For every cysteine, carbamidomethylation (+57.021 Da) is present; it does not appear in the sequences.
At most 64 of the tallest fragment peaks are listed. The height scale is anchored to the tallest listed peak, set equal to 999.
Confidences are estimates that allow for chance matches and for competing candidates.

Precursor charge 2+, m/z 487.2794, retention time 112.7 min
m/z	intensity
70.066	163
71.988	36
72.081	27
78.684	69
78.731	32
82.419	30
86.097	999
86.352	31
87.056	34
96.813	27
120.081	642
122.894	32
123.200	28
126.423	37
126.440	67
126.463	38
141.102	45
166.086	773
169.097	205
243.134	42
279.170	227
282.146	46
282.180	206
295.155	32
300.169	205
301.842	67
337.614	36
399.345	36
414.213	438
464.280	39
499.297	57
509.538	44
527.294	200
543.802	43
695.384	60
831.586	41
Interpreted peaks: 86.097 (imm(L/I)); 166.086 (y1); 120.081 (imm(F)); 414.213 (b3); 279.170 (y2); 282.180 (int. LPA); 300.169 (b2); 169.097 (int. PA); 527.294 (b4); 70.066 (imm(P)); 695.384 (b6); 141.102 (int. PA-CO); 87.056 (imm(N))
Peptide call: LWNLPALF
Confidence: probable
Theoretical neutral mass: 972.5433 Da
Mass error: +1.0 ppm
Intensity explained: 82%
Backbone bonds with an ion: 5 of 7
Protein: Pyruvate dehydrogenase E1 component subunit alpha, mitochondrial (SMACR_05316, A0A8S8ZWJ1)
Protein positions: 239-246
Taxon: Sordaria macrospora
Neutral mass: 972.544 Da
Cleavage: one end was not made by the enzyme
Stretches of unproven order: L1-W2, P5-A6

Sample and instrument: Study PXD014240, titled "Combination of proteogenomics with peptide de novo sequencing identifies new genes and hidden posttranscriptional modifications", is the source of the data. This sample is of Sordaria macrospora origin. Experimental condition: strain: R19027 (wild type); genotype: wild type; genome: PRJNA391581; material: mycelium; time: 7 days; medium: BMM liquid medium; method: trypsin digestion, pH 8. The protease here was trypsin.